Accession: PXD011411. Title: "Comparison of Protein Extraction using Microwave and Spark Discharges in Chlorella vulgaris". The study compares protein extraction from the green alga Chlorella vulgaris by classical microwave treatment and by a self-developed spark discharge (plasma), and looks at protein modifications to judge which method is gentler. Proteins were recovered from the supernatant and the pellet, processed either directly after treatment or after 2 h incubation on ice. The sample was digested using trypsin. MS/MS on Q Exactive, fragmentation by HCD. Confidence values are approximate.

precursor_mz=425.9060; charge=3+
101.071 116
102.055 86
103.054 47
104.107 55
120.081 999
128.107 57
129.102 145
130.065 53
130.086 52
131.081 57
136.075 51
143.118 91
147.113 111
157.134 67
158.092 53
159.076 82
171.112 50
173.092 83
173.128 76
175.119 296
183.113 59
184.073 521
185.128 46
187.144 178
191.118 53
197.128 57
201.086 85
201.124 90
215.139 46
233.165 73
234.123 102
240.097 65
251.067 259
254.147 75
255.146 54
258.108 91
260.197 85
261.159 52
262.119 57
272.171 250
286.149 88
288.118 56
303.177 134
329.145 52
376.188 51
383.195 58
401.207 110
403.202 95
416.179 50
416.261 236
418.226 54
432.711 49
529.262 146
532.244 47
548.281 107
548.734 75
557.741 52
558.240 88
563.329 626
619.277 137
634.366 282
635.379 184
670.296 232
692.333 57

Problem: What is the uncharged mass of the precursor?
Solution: (m/z − 1.00728) × 3 = 1274.696 Da.

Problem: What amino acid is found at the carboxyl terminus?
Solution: Arginine (R)

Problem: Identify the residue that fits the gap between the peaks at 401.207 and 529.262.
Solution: The separation is 128.055, consistent with glutamine (Q) at residue mass 128.059.

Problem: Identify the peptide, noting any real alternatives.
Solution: LSAEQLAFLQR
Confidence: 99%

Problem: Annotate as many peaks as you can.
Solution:
175.12	y1+
303.18	y2+
416.26	y3+
563.33	y4+
634.37	y5+
201.12	b2+
401.21	b4+
529.26	b5+
158.09	y1-NH3+
286.15	y2-NH3+
183.11	b2-H2O+
254.15	b3-H2O+
383.20	b4-H2O+
173.13	a2+
131.08	int SA-CO
157.13	int LA-CO
159.08	int SA
173.09	int AE-CO
185.13	int LA
201.09	int AE
233.17	int FL-CO
240.10	int EQ-H2O
258.11	int EQ
261.16	int FL
288.12	int SAE
329.15	int AEQ
416.18	int SAEQ
101.07	immonium Q
102.06	immonium E
120.08	immonium F

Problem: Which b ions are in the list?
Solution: b2, b4 and b5.

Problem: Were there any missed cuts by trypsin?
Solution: Zero missed sites.

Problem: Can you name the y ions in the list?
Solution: y1, y2, y3, y4 and y5.